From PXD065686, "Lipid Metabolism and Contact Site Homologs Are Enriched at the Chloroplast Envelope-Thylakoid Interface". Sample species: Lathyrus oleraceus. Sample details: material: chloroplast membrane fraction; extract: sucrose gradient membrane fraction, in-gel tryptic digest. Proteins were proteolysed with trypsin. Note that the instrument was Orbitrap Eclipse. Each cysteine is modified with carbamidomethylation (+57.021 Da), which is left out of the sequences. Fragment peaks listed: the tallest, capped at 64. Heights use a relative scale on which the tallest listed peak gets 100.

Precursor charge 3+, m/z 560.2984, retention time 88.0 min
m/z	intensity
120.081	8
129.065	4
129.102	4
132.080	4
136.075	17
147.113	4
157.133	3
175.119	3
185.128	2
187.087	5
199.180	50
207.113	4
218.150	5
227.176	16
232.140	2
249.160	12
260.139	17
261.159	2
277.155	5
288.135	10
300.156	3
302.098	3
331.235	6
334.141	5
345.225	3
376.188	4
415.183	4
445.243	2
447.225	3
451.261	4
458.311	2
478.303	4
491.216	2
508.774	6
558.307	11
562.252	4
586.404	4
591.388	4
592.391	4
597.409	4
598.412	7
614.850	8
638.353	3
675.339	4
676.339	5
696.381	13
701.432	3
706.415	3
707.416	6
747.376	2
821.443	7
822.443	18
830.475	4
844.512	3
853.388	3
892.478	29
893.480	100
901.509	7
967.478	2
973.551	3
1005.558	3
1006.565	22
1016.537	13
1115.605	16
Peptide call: TWYIVDAEDKILGR (99%)
Formula: C77H119N19O23; Calculated mass: 1677.8726 Da; Precursor error: +0.4 ppm; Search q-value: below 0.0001; Source protein: Large ribosomal subunit protein uL13c (KIW84_044098, A0A9D4XGX6); Position in protein: 105-118; Taxon: Pisum sativum; Observed mass: 1677.873 Da
Peak annotations:
ion	m/z
Y immonium	136.075
y1	175.119
y2	232.140
a2	260.139
b2	288.135
y3	345.225
int. VDAE	415.183
y8(2+)	451.261
y4	458.311
y9(2+)	508.774
y10(2+)	558.307
y5	586.404
y11(2+)	614.850
y12(2+)	696.381
y6	701.432
y7	830.475
y8	901.509
y9	1016.537
y10	1115.605
Probably co-isolated: LLADDLFLAK [z=2] - y1 147.113, y2 218.150, b2 227.176, y3 331.235, y4 478.303, y5 591.388, y6 706.415, y7 821.443, y8 892.478, y9 1005.558